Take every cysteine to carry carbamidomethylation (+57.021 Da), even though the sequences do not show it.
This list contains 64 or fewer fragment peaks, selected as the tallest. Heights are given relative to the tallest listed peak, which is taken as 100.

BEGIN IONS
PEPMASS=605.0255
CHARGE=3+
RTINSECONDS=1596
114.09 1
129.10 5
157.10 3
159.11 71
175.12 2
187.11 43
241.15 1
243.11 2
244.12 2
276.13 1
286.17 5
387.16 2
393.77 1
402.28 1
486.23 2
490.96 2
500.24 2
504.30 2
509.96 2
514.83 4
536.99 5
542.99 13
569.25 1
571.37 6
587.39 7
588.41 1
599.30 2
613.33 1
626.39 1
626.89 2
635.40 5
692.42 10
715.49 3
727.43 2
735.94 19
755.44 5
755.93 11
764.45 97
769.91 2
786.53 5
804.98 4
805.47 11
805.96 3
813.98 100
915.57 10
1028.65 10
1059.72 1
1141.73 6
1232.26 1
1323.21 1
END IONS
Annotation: y15^2+ (813.98); y14^2+ (764.45); a2 (159.11); b2 (187.11); y13^2+ (735.94); y15^3+ (542.99); y15-NH3^2+ (805.47); y14-NH3^2+ (755.93); y8 (915.57); y9 (1028.65); y12^2+ (692.42); y5 (587.39); y10^2+ (571.37); y10 (1141.73); y7 (786.53); y11^2+ (635.40); y14-H2O^2+ (755.44); b3 (286.17); VG-CO internal (129.10); y9^2+ (514.83); y15-H2O^2+ (804.98); VG internal (157.10); y6 (715.49); y1 (175.12); y13-NH3^2+ (727.43); NQ internal (243.11); y14^3+ (509.96); GSNQ internal (387.16); y11-NH3^2+ (626.89); y7^2+ (393.77); y3 (402.28)
Top candidate: SVVGSNQLIEAKGKKVR
Confidence in the match: confident
From protein: Septin-2 (SEPTIN2, Q15019); Precursor neutral mass: 1812.055 Da

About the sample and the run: Source species: Homo sapiens. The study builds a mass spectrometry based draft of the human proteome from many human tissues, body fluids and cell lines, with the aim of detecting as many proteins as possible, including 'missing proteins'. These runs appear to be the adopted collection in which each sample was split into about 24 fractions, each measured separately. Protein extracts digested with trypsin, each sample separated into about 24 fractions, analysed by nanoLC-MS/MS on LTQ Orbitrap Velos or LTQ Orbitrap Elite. Fragmentation used: HCD.